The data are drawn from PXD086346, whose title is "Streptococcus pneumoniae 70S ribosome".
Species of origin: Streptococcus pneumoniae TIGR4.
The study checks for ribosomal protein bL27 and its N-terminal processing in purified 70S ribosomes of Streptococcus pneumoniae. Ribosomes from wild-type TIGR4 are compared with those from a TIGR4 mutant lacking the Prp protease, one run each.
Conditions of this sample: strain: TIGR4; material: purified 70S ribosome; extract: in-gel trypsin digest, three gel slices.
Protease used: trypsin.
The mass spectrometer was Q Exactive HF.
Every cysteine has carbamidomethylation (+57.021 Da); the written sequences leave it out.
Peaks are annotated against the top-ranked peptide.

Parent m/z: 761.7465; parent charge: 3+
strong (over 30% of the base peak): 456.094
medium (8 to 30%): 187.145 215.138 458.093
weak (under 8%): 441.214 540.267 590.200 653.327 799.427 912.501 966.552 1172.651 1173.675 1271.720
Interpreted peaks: 187.15 = a2 | 215.14 = b2 | 540.27 = internal PTQNV | 799.43 = y7 | 912.50 = y8 | 1172.65 = y10 | 1271.72 = y11
Rank 1: TLEEPTQNVVFILATTELHK (0.90)
Mods: none
Formula: C103H167N25O33
Precursor error: +0.8 ppm
Share of listed intensity explained: 29%
Protein: DNA-directed DNA polymerase (dnaX, A0A0H2UPM2)
Position in protein: 141-160
Measured neutral mass: 2282.218 Da
Order taken from the database: T1-L2, E3-V9, F11-I12, A14-K20